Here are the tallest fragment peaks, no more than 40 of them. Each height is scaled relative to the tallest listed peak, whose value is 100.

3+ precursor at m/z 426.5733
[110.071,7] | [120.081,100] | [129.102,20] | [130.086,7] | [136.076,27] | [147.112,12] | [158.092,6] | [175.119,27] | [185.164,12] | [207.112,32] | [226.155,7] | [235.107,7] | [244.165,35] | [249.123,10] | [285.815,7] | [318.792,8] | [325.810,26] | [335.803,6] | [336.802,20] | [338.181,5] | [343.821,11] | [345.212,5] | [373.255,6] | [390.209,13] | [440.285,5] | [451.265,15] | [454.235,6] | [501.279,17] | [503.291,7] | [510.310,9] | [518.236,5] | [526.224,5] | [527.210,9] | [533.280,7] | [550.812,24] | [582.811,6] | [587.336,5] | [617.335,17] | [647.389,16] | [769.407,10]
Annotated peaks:
ion	m/z
y1	175.119
y2	338.181
y3	451.265
y5	647.389
y8++	533.280
y9++	582.811
y1-NH3	158.092
y8-CH4SO++	501.279
y9-CH4SO++	550.812
a2	185.164
int. VM(ox)RD	518.236
imm Y	136.076
Peptide matches:
#1 IVM(ox)RDPVLYR [0.99]
Mods: oxidation on M3
Calculated mass: 1276.6962 Da
Matched intensity: 29%
Bonds covered: 6 of 9
Neutral mass: 1276.698 Da
Specificity: one end was not made by the enzyme
Residues whose order the peaks leave open: M3-D5, P6-V7

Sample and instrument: The protein sample was treated with trypsin for digestion. The mass spectrometer used was Q Exactive, with HCD as the fragmentation method.